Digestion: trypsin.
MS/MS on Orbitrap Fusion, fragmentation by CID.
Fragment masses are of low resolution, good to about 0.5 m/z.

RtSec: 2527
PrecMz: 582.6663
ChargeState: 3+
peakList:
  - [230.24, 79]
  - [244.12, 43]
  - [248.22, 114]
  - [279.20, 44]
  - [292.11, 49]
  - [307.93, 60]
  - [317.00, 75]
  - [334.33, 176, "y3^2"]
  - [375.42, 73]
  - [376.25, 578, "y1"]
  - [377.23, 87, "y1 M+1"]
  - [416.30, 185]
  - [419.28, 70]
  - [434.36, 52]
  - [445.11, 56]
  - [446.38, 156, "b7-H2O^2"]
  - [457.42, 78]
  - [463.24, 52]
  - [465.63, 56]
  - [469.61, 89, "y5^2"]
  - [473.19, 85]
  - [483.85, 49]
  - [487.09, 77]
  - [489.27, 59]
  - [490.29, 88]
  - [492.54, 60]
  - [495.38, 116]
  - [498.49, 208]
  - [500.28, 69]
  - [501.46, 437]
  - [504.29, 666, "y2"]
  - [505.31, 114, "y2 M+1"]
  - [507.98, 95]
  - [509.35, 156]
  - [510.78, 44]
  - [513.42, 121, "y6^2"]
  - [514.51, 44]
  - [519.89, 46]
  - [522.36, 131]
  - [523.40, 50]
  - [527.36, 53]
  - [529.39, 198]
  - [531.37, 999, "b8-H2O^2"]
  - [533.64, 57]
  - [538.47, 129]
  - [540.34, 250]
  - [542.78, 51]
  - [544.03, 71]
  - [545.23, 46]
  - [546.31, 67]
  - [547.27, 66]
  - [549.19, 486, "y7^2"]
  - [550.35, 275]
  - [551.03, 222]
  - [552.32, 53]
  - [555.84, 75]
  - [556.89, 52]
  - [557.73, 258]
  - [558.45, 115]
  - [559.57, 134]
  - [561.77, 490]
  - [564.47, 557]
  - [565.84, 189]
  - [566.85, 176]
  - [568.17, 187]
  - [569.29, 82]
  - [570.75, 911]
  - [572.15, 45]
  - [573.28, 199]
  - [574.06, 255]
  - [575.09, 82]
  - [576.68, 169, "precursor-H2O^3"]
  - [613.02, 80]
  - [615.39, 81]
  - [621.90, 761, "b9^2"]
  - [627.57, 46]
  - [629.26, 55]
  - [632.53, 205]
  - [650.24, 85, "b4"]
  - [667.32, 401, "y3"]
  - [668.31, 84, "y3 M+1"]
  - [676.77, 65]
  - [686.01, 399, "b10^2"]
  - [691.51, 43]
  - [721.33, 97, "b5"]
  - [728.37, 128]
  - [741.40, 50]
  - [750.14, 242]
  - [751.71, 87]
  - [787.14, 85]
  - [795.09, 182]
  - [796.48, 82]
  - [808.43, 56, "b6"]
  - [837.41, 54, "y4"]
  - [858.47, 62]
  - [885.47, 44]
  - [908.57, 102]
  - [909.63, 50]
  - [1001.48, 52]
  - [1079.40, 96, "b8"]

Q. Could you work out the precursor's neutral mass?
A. Multiplying (m/z − 1.00728) by 3 gives a neutral mass of 1744.977 Da.

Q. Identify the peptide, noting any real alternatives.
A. [TMT6plex]-ASYVASTK[Acetyl]YQK[TMT6plex]
Estimated confidence: 99%